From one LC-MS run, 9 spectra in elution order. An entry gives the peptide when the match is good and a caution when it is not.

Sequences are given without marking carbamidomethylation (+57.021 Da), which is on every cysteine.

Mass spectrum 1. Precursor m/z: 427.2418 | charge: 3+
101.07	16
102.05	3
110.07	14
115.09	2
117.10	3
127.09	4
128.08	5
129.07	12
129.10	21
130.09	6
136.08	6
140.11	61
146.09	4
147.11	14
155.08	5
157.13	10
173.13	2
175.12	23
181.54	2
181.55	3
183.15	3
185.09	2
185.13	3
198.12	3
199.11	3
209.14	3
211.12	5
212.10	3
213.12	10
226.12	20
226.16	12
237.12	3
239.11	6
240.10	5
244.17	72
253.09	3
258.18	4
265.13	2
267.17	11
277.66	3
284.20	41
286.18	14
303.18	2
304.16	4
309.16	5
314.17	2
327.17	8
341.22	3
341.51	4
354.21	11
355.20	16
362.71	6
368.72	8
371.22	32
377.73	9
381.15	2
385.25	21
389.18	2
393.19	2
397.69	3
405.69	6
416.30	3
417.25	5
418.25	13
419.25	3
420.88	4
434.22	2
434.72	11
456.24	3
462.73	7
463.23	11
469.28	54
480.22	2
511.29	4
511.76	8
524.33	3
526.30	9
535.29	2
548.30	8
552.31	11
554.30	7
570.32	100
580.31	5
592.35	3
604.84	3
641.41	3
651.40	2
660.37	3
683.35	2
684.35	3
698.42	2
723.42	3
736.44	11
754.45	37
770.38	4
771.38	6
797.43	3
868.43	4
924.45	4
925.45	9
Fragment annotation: y1 +R = 175.12 | y3 +KI = 416.30 | y5 +ED = 660.37 | y6 +H = 797.43 | y7 2+ +N = 456.24 | y8 2+ +K(+56.03) = 548.30 | y9 2+ +L = 604.84 | b2 +AL = 185.13 | a2 = 157.13 | immonium E = 102.05 | immonium H = 110.07
Candidate peptides:
  ALK(+56.03)NHEDKIR	0.40
  none of these	0.60

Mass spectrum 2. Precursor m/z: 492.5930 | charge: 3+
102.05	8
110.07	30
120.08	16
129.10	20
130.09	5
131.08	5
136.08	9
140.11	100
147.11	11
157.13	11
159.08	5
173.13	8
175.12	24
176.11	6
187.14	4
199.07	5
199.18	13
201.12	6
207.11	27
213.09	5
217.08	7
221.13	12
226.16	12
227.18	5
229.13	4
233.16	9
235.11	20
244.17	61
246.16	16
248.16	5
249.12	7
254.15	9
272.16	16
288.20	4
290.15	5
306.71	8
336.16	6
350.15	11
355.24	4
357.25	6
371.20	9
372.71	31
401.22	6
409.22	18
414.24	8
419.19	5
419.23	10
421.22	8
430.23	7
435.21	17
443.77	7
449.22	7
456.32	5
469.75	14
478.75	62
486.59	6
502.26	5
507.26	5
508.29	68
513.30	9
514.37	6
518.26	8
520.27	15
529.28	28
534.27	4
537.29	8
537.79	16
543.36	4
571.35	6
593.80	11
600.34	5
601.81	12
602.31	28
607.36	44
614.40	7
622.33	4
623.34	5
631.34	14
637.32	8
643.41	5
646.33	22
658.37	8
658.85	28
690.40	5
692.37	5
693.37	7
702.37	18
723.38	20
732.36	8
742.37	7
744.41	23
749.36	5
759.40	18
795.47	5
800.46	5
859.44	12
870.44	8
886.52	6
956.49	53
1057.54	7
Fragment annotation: y1 +R = 175.12 | y2 +A = 246.16 | y3 +Y = 409.22 | y4 +V = 508.29 | y5 +V = 607.36 | y6 +H = 744.41 | y6 2+ = 372.71 | y7 +D = 859.44 | y7 2+ = 430.23 | y8 +P = 956.49 | y8 2+ = 478.75 | y9 +T = 1057.54 | y9 2+ = 529.28 | y11 2+ +SF = 646.33 | b2 +(+56.03)-KS = 272.16 | b3 +F = 419.23 | b4 +T = 520.27 | b6 +PD = 732.36 | b7 2+ +H = 435.21 | y2-NH3 = 229.13 | y7-H2O 2+ = 421.22 | y8-H2O 2+ = 469.75 | y10-H2O 2+ = 593.80 | y11-H2O 2+ = 637.32 | b2-H2O = 254.15 | b3-H2O = 401.22 | b4-H2O = 502.26 | a1 = 157.13 | a2 = 244.17 | precursor-H2O 3+ = 486.59 | internal-SF-CO = 207.11 | internal-PD = 213.09 | internal-FT-CO = 221.13 | internal-SF = 235.11 | internal-FT = 249.12 | internal-SFT = 336.16 | internal-PDH = 350.15 | internal-PDHV = 449.22 | immonium H = 110.07 | immonium F = 120.08 | immonium Y = 136.08
Candidate peptides:
  (+56.03)-KSFTPDHVVYAR	0.55
  K(+56.03)SFTPDHVVYAR	0.35
The doubt is over which residue is modified.

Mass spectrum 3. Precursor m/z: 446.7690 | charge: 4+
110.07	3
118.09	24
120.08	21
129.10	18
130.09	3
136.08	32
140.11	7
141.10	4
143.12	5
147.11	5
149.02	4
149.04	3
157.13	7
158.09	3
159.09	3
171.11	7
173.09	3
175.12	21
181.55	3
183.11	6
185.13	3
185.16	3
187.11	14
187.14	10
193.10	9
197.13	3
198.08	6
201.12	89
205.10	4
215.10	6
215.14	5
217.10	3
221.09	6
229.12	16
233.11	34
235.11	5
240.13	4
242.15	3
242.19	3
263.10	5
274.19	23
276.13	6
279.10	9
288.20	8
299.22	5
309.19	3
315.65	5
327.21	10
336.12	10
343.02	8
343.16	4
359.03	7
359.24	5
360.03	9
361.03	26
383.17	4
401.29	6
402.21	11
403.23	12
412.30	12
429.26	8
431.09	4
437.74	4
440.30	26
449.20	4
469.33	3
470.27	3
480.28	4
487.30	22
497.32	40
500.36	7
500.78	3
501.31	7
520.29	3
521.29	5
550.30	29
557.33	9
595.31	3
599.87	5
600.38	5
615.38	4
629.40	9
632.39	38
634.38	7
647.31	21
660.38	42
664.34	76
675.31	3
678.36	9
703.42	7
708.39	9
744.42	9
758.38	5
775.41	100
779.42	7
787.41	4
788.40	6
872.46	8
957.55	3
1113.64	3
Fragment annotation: y1 +R = 175.12 | y2 +K(+56.03) = 359.24 | y3 +Q = 487.30 | b2 +LK = 242.19 | b9 = 1113.64 | b9 2+ = 557.33 | y1-NH3 = 158.09 | y3-NH3 = 470.27 | immonium Y = 136.08
Candidate peptides:
  LKDLYIRPNIAQK(+56.03)R	0.40
  none of these	0.60

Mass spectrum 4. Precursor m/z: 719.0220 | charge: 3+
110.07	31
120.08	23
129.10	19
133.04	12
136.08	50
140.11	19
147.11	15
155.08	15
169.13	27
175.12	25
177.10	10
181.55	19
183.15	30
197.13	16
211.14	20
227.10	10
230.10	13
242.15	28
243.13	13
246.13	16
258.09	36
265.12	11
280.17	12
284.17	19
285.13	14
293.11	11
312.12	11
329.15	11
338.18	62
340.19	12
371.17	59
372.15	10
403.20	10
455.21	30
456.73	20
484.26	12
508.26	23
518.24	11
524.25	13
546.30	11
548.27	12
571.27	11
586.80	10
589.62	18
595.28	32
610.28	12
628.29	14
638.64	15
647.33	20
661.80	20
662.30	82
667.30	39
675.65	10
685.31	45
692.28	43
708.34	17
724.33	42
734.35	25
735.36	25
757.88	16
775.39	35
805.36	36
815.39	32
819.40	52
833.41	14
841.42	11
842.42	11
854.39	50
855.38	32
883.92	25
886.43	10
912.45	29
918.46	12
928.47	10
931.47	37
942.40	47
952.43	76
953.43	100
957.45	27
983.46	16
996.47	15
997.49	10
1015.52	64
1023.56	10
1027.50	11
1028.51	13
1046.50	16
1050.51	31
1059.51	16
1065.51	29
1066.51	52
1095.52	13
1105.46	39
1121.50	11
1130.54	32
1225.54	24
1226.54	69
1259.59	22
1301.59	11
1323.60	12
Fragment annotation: y1 +R = 175.12 | y4 +QCK(+56.03) = 647.33 | y5 +Q = 775.39 | y6 +H = 912.45 | y6 2+ = 456.73 | y7 +F = 1059.51 | y8 2+ +I = 586.80 | y11 2+ +AGD = 708.34 | y12 2+ +V = 757.88 | y13 2+ +D = 815.39 | y14 2+ +H = 883.92 | y14 3+ = 589.62 | y15 2+ +F = 957.45 | y15 3+ = 638.64 | b2 +LQ = 242.15 | b9 = 983.46 | b4-H2O = 508.26 | immonium H = 110.07 | immonium F = 120.08 | immonium C(cam) = 133.04
Candidate peptides:
  LQFHDVAGDIFHQQCK(+56.03)R	0.85
  none of these	0.15

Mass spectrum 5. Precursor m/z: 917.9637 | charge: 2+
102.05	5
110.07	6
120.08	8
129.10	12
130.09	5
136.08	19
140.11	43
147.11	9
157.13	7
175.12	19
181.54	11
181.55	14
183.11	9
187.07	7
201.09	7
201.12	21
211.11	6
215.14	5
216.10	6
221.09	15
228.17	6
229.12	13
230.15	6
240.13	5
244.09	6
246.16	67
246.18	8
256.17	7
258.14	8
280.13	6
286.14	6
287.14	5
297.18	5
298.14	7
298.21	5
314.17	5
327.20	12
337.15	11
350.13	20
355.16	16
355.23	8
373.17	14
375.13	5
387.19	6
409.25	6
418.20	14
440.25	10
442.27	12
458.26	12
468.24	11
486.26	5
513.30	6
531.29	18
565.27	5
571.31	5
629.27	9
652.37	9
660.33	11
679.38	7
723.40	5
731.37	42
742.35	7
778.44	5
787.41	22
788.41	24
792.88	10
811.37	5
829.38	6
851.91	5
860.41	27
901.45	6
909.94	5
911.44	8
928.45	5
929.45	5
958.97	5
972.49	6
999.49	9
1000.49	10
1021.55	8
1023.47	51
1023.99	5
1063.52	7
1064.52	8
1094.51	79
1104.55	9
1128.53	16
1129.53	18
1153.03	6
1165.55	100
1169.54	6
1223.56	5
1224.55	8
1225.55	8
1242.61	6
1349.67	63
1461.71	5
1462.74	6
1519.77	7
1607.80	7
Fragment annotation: y1 +R = 175.12 | y2 +A = 246.16 | y4 +GD = 418.20 | y5 +L = 531.29 | y6 +E = 660.33 | y7 +A = 731.37 | y8 +E = 860.41 | y9 +Y = 1023.47 | y10 +A = 1094.51 | y11 +A = 1165.55 | y12 +K(+56.03) = 1349.67 | y13 +I = 1462.74 | y14 +G = 1519.77 | b2 +EV = 229.12 | b4 +SG = 373.17 | b5 +I = 486.26 | b10 = 1104.55 | b2-H2O = 211.11 | b3-H2O = 298.14 | b4-H2O = 355.16 | b5-H2O = 468.24 | b6-H2O = 652.37 | b7-H2O = 723.40 | a1 = 102.05 | a2 = 201.12 | a5 = 458.26 | internal-DA = 187.07 | internal-EA = 201.09 | internal-K(+56.03)A-CO = 228.17 | internal-SGI-H2O = 240.13 | internal-GDA = 244.09 | internal-K(+56.03)A = 256.17 | internal-SGI = 258.14 | internal-LGD = 286.14 | internal-IK(+56.03) = 298.21 | internal-AEL = 314.17 | internal-K(+56.03)AA = 327.20 | internal-GIK(+56.03) = 355.23 | internal-SGIK(+56.03) = 442.27 | immonium Y = 136.08
Candidate peptides:
  EVSGIK(+56.03)AAYEAELGDAR	0.90

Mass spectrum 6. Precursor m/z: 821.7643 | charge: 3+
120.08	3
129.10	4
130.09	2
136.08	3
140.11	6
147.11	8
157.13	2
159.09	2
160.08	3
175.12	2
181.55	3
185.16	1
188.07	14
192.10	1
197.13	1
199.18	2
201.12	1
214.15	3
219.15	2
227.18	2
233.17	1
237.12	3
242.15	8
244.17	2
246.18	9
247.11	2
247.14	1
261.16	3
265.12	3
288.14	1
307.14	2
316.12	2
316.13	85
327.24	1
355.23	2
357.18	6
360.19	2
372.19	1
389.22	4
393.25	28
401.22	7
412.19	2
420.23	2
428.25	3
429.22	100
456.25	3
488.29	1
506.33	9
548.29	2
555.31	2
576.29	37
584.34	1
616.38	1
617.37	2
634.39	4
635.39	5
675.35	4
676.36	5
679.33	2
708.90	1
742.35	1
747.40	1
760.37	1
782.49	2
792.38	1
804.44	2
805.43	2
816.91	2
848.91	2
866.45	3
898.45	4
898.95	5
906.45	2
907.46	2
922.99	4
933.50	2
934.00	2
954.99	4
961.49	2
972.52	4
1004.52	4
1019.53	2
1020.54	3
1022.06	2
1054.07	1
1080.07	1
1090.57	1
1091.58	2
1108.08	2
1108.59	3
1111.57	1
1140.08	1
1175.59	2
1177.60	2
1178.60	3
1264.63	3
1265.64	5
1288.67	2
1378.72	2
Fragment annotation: y1 +R = 175.12 | y14 2+ = 792.38 | y15 2+ +L = 848.91 | y16 2+ +V = 898.45 | y17 2+ +I = 954.99 | y18 2+ +V = 1004.52 | y19 2+ +V = 1054.07 | y20 2+ +D = 1111.57 | y21 2+ +G = 1140.08 | b2 +K(+56.03)G = 242.15 | b3 +D = 357.18 | b4 +V = 456.25 | b5 +V = 555.31 | y11-CH4SO = 1175.59 | y14-CH4SO 2+ = 760.37 | y15-CH4SO 2+ = 816.91 | y16-CH4SO 2+ = 866.45 | y17-CH4SO 2+ = 922.99 | y18-CH4SO 2+ = 972.52 | y19-CH4SO 2+ = 1022.06 | y21-CH4SO 2+ = 1108.08 | a1 = 157.13 | a2 = 214.15 | a4 = 428.25 | immonium F = 120.08 | immonium W = 159.09 | y16 2+ M+1 = 898.95 | y21-CH4SO 2+ M+1 = 1108.59
Candidate peptides:
  K(+56.03)GDVVIVLTGWRPGSGFTNTM(+15.99)R	0.40
  none of these	0.60

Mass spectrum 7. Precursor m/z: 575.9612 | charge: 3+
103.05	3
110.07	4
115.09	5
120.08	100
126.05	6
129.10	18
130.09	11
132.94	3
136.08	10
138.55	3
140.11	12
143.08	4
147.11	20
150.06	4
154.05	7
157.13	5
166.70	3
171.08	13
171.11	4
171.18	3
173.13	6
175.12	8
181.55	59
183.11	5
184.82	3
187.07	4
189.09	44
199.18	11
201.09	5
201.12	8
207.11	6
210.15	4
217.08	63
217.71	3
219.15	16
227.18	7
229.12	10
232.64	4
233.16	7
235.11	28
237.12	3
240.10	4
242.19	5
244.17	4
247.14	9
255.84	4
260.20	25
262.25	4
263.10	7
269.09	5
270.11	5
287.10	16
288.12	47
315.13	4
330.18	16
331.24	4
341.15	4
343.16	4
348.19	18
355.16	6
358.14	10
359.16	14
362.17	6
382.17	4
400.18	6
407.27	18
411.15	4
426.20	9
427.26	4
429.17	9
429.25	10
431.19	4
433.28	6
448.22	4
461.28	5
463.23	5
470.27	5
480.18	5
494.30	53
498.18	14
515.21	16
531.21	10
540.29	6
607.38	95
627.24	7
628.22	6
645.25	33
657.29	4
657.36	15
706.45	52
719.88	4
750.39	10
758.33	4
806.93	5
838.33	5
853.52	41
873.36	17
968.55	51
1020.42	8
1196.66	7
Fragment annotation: y1 +K = 147.11 | y2 +L = 260.20 | y3 +F = 407.27 | y4 +S = 494.30 | y5 +L = 607.38 | y6 +V = 706.45 | y7 +F = 853.52 | y7 2+ = 427.26 | y8 +D = 968.55 | y13 2+ = 719.88 | b2 +SE = 217.08 | b3 +A = 288.12 | b4 +A = 359.16 | b6 +N(+0.98)G = 531.21 | b7 +N = 645.25 | b8 +L = 758.33 | b9 +D = 873.36 | b10 +F = 1020.42 | y1-H2O = 129.10 | y1-NH3 = 130.09 | y2-H2O = 242.19 | b3-H2O = 270.11 | b4-H2O = 341.15 | b7-H2O = 627.24 | b7-NH3 = 628.22 | a2 = 189.09 | internal-AA-CO = 115.09 | internal-AA = 143.08 | internal-LS-CO = 173.13 | internal-LS-H2O = 183.11 | internal-AN(+0.98) = 187.07 | internal-EA = 201.09 | internal-LS = 201.12 | internal-SF-CO = 207.11 | internal-FV-CO = 219.15 | internal-LD = 229.12 | internal-SF = 235.11 | internal-FV = 247.14 | internal-DF = 263.10 | internal-N(+0.98)GN = 287.10 | internal-AAN(+0.98)G = 315.13 | internal-LSF-H2O = 330.18 | internal-NLD = 343.16 | internal-LSF = 348.19 | internal-AN(+0.98)GN = 358.14 | internal-DFV = 362.17 | internal-N(+0.98)GNL = 400.18 | internal-LSFL = 461.28 | immonium F = 120.08
Candidate peptides:
  SEAAN(+0.98)GNLDFVLSFLK	0.90
  SEAANGN(+0.98)LDFVLSFLK	0.10
The doubt is over which residue is modified.

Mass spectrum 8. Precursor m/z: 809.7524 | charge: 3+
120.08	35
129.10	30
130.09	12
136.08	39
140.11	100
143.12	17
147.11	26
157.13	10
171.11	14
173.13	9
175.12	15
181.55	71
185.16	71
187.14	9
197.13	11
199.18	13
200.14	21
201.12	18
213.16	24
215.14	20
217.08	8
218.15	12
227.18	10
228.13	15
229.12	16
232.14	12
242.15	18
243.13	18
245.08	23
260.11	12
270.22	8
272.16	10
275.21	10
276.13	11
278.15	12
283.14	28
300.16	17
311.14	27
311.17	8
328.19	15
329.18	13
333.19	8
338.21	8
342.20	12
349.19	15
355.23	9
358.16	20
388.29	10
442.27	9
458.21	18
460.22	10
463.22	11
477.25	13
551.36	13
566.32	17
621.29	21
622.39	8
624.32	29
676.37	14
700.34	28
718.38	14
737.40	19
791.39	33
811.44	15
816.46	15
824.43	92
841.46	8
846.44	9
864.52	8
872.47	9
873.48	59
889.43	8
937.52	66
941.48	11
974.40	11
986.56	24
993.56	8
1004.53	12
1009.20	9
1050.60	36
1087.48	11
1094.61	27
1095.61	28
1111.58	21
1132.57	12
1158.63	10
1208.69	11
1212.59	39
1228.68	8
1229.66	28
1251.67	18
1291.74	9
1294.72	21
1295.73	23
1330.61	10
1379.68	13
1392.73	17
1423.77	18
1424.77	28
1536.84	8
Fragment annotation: y1 +K = 147.11 | y2 +A = 218.15 | y7 = 816.46 | y8 +G = 873.48 | y9 +I = 986.56 | b2 +FY = 311.14 | b3 +F = 458.21 | y1-H2O = 129.10 | y1-NH3 = 130.09 | y2-H2O = 200.14 | y2-NH3 = 201.12 | a2 = 283.14 | immonium F = 120.08 | immonium Y = 136.08
Candidate peptides:
  FYFVGDEDLLEIIGNSK(+56.03)NVAK	0.35
  none of these	0.65

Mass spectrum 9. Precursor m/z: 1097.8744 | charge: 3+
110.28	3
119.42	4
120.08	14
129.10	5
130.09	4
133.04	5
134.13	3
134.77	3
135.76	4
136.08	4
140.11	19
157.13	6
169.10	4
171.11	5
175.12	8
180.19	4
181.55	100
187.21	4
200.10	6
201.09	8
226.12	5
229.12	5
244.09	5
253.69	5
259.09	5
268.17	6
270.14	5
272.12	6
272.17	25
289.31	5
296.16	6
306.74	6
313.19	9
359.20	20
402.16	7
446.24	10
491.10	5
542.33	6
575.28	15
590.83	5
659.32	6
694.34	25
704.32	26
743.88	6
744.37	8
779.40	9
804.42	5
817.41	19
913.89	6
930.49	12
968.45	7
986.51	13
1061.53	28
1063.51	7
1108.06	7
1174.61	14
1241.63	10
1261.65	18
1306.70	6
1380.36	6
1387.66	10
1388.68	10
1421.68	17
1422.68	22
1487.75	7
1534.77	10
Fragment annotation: y1 +R = 175.12 | y2 +P = 272.17 | y3 +S = 359.20 | y4 +S = 446.24 | y5 +E = 575.28 | y6 +E = 704.32 | y7 +L = 817.41 | y8 +L = 930.49 | y9 +M = 1061.53 | y10 +I = 1174.61 | y11 +S = 1261.65 | y12 +C = 1421.68 | y13 +L = 1534.77 | b4 = 542.33 | b8 = 986.51 | b12 = 1387.66 | b12 2+ = 694.34 | b13 2+ +V = 743.88 | b14 2+ +A = 779.40 | internal-AV = 171.11 | internal-QA = 200.10 | internal-AE = 201.09 | internal-DQ = 244.09 | internal-EE = 259.09 | internal-AEA = 272.12 | internal-SDQA = 402.16 | immonium C(cam) = 133.04 | b13 2+ M+1 = 744.37 | b12 M+1 = 1388.68 | y12 M+1 = 1422.68
Candidate peptides:
  MLLK(+56.03)CQGVSDQAVAEALCSIMLLEESSPR	0.90

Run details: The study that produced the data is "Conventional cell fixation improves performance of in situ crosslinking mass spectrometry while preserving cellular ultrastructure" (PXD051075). The study's record names Escherichia coli and Homo sapiens. Sample conditions: strain: A549; material: cells; treatment: 4% formaldehyde fixation; dose: 1 mM labeling reagent; time: 30 min labeling; medium: Ham's F-12K with 10% FBS. enzyme=trypsin. For these measurements the instrument was Orbitrap Eclipse and fragmentation was done by HCD.